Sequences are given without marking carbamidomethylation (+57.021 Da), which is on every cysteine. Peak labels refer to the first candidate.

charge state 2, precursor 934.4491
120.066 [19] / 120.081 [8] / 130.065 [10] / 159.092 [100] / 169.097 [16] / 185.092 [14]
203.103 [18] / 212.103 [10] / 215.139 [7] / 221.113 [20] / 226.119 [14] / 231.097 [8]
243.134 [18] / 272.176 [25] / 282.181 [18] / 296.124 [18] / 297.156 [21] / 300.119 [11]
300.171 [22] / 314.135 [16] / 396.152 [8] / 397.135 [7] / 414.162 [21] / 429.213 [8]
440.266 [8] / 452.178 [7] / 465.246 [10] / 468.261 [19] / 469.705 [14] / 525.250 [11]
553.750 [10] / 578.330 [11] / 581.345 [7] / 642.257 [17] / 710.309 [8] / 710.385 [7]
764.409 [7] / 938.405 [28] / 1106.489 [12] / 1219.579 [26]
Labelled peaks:
ion	m/z
y1	120.066
imm(W)	159.092
internal AP	169.097
internal PS	185.092
y2-H2O	203.103
b2	212.103
internal IE-CO	215.139
y2	221.113
internal PQ	226.119
internal ET	231.097
internal IE	243.134
internal LW-CO	272.176
internal PAL	282.181
internal PQA	297.156
internal PSD	300.119
internal LW	300.171
b4-H2O	396.152
b4-NH3	397.135
b4	414.162
internal WIE	429.213
internal PQAPA	465.246
internal PALW	468.261
internal PMPQA	525.250
internal PQAPAL	578.330
internal PALWI	581.345
b6	642.257
internal PALWIE	710.385
b9	938.405
b11	1106.489
b12	1219.579
Peptide call: NPSDPMPQAPALWIETT, 0.99
Mods: none
Calculated monoisotopic mass: 1866.8822 Da
Precursor error: +0.8 ppm
Matched intensity: 83%
Precursor neutral mass: 1866.884 Da
Peptide ends: one end was not made by the enzyme
Residues the ladder does not order: N1-P2, S3-D4, P5-M6, P7-A9, P10-A11, W13-E15

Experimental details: Derived from Homo sapiens. Sample conditions: material: brain microvessels; extract: tryptic peptides (FASP). The sample was digested using trypsin. Measured on Q Exactive HF (HCD).